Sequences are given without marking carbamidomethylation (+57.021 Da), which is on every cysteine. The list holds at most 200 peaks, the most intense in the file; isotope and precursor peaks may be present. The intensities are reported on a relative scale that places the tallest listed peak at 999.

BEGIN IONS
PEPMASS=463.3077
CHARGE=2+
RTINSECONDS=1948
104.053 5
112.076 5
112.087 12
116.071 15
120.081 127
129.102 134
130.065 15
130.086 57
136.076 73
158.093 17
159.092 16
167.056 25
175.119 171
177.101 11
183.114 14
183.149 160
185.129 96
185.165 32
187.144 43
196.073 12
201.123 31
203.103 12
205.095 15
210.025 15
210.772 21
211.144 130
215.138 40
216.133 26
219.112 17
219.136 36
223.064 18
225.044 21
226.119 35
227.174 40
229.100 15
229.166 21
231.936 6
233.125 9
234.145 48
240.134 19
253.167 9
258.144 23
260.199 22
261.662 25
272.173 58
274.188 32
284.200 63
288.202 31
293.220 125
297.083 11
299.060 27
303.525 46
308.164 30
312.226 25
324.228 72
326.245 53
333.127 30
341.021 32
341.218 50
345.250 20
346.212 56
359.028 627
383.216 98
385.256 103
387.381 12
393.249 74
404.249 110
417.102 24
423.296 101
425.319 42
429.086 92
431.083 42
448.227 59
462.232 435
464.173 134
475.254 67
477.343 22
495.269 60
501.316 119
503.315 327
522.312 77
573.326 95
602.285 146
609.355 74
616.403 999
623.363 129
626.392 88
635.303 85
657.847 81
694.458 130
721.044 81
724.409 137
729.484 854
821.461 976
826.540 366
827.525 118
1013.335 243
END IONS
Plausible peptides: {"VPLLVVASK": "confident, 99%"}
Modified residues: none | Chemical formula: C44H80N10O11 | Calculated mass: 924.6008 Da | Error: +0.0 ppm | Intensity explained: 33% | Bonds covered: 6 of 8 | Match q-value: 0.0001 | Protein: CRM domain-containing protein (CHLRE_14g630301v5, A0A2K3CYN2) | Neutral mass: 924.601 Da | Order taken from the database: V6-A7, S8-K9
Ions assigned: {"129.10": "y1-H2O", "130.09": "y1-NH3", "216.13": "y2-H2O", "234.15": "y2", "240.13": "VAS-H2O internal", "258.14": "VAS internal", "312.23": "LVV internal", "324.23": "PLL internal", "326.25": "LLV internal", "404.25": "y4", "423.30": "b4", "503.32": "y5", "616.40": "y6", "729.48": "y7", "826.54": "y8"}
Another precursor seems to contribute: LAVLPAPTTHLPR/3 at m/z 462.61, with y1 175.12, b2 185.13, y2 272.17, y3 385.26, y4 522.31, y5 623.36, y6 724.41, y7 821.46

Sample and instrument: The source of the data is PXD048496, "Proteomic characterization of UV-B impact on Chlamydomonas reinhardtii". This one is from Chlamydomonas reinhardtii. Cells disrupted with glass beads; membrane-enriched pellet solubilized in SDS/Laemmli, stacked in NuPAGE gel, in-gel trypsin digestion; nanoLC-MS/MS on a C18 column with 120-min gradient, Q Exactive HF, label-free. Sample details: material: cells, membrane-enriched pellet; treatment: control (UV-B blocked); time: 16 h; medium: High Salt Medium. For digestion, trypsin was used. The spectra were recorded on Q Exactive HF.